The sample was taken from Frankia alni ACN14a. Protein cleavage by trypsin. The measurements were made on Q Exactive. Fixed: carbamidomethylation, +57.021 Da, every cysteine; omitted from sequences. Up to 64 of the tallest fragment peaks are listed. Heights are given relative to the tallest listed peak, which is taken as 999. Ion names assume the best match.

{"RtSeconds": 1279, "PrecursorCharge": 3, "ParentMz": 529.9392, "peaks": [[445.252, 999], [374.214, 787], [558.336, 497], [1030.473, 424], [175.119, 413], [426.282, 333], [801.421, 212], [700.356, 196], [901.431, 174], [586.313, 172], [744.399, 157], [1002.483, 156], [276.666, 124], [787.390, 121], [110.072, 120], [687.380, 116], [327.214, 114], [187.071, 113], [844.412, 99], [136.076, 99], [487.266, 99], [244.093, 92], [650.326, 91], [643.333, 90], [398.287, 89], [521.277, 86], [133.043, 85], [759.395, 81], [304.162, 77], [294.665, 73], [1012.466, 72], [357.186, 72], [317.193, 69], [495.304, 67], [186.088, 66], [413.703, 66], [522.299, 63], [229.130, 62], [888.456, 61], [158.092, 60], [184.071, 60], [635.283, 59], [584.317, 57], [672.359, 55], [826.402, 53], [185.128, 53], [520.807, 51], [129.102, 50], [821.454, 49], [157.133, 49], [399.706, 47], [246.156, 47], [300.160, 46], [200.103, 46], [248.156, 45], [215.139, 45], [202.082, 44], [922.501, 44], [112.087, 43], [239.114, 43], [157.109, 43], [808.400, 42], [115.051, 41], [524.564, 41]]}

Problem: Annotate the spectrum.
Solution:
ion	m/z
R-NH3 immonium	112.087
int(GG)	115.051
C(cam) immonium	133.043
y1-H2O	157.109
int(LA-CO)	157.133
y1-NH3	158.092
y1	175.119
int(GGS-H2O)	184.071
int(LA)	185.128
int(GE)	187.071
int(AGA)	200.103
int(GGS)	202.082
y2-NH3	229.130
int(GGE)	244.093
y2	246.156
y3	317.193
b3	327.214
y4-NH3	357.186
y4	374.214
a4	398.287
b9-H2O(2+)	413.703
b4	426.282
y5	445.252
y6	558.336
b5	586.313
b6	643.333
a7	672.359
y7	687.380
b7	700.356
y8	744.399
a8	759.395
b8	787.390
y9	801.421
b9-H2O	826.402
b9	844.412
y10	888.456
b10	901.431
a11	1002.483
b11-H2O	1012.466
b11	1030.473

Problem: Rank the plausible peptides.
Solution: {"RVAVCGGSGGELAGAAR": "very strong"}

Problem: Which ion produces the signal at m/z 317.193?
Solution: For m/z 317.193, the assignment is y3: the last 3 residues (AAR), charge 1+.

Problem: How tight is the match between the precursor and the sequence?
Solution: The deviation from the calculated m/z of 529.9389 is +0.7 ppm.